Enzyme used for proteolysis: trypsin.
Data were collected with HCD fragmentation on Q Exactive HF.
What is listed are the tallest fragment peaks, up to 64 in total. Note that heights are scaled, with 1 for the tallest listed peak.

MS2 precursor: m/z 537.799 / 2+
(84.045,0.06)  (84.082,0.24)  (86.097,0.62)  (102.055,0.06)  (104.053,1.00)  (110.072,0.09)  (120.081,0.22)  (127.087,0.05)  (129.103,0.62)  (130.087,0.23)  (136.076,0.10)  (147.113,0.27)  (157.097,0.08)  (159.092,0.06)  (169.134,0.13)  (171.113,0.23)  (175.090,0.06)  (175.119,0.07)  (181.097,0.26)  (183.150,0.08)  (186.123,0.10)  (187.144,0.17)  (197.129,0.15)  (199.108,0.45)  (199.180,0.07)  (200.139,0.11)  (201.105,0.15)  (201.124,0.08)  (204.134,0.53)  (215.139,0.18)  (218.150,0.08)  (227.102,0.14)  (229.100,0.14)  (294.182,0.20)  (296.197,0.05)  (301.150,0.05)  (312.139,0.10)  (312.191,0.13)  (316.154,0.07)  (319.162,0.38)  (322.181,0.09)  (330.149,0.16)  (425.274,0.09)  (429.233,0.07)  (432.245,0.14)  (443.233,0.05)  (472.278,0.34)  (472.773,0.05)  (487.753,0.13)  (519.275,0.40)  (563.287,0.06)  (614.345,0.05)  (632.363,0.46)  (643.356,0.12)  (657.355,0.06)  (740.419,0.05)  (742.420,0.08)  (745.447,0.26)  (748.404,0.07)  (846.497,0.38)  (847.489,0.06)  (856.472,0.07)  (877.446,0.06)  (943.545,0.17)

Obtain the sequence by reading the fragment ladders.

Neutral mass 1073.583 Da (precursor m/z 537.799, 2+).

y ions read from the C-terminal end; the starting point is water plus a proton (19.018):
y1 147.113: +128.095 = K
y2 204.134: +57.021 = G
y3 319.162: +115.028 = possibly D
y4 432.245: +113.083 = L/I
y5 519.275: +87.030 = S
y6 632.363: +113.088 = L/I
y7 745.447: +113.084 = L/I
y8 846.497: +101.050 = T
y9 943.545: +97.048 = P
Step from the final y ion to the whole peptide (MH+): 131.05 = M

Beginning at a proton (1.007), read the b ions from the N-terminus:
b2 229.100: +228.093 = maybe D + L/I, or E + V, or M + P, or N + N; order not shown
b3 330.149: +101.049 = T
b4 443.233: +113.084 = L/I
b6 643.356: +200.123 = maybe L/I + S, or T + V; order not shown

That gives MPTLLSL(115.028 Da)GK; these steps do not settle the rest. Read L as L or I.

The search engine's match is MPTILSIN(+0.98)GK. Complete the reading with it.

- N(+0.98): calculated 115.027, observed 115.028
The peptide's calculated mass is 1073.579 Da.

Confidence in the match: confident
Fragment annotation: immonium K-NH3 (84.08), immonium L/I (86.10), immonium M (104.05), y1-H2O (129.10), y1-NH3 (130.09), y1 (147.11), PT-CO internal (171.11), PT-H2O internal (181.10), y2-H2O (186.12), TI-CO internal (187.14), TI-H2O internal (197.13), PT internal (199.11), a2 (201.11), LS internal (201.12), y2 (204.13), TI internal (215.14), b2 (229.10), PTI-H2O internal (294.18), y3-H2O (301.15), b3-H2O (312.14), PTI internal (312.19), y3 (319.16), b3 (330.15), PTIL internal (425.27), LSIN(+0.98) internal (429.23), y4 (432.25), b4 (443.23), y9^2+ (472.28), y5 (519.28), y6-H2O (614.35), y6 (632.36), b6 (643.36), y7 (745.45), y8 (846.50), y9 (943.55)